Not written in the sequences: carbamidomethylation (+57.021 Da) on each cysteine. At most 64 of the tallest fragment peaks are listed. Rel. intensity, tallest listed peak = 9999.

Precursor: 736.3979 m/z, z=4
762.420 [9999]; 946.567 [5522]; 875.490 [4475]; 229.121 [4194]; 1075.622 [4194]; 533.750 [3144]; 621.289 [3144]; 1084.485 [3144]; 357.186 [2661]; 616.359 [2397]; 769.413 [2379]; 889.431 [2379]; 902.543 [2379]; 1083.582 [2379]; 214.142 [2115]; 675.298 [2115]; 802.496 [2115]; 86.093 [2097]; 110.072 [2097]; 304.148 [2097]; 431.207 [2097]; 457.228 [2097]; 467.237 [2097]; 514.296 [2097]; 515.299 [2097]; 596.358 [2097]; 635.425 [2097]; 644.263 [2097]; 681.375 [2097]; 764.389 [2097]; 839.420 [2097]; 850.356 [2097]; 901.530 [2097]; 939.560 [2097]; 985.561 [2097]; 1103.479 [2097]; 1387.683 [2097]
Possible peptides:
#1 HVSAPEFATSGVAAVLAGTTEAIFTPLER (probable)
Modified residues: none
Chemical formula: C132H208N34O42
Calculated mass: 2941.5185 Da
Mass error: +14.9 ppm
Neutral mass: 2941.562 Da
Stretches of unproven order: H1-E6, F7-A8, T9-G11, V12-L16, A17-E21, F24-T25, P26-R29
Peak identities: 86.093 [imm L/I] | 110.072 [imm H] | 514.296 [y4] | 533.750 [b11-H2O(2+)] | 621.289 [b6] | 762.420 [y6] | 769.413 [b16(2+)] | 839.420 [b8] | 875.490 [y7] | 946.567 [y8] | 1084.485 [b11] | 1387.683 [y13-H2O]

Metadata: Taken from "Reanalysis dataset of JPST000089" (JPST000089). The sample was obtained from Homo sapiens. Recorded for this sample: strain: TIG-120; material: dermal fibroblast cells. Enzymatic digestion was performed using trypsin. Mass spectrometer: TripleTOF 5600.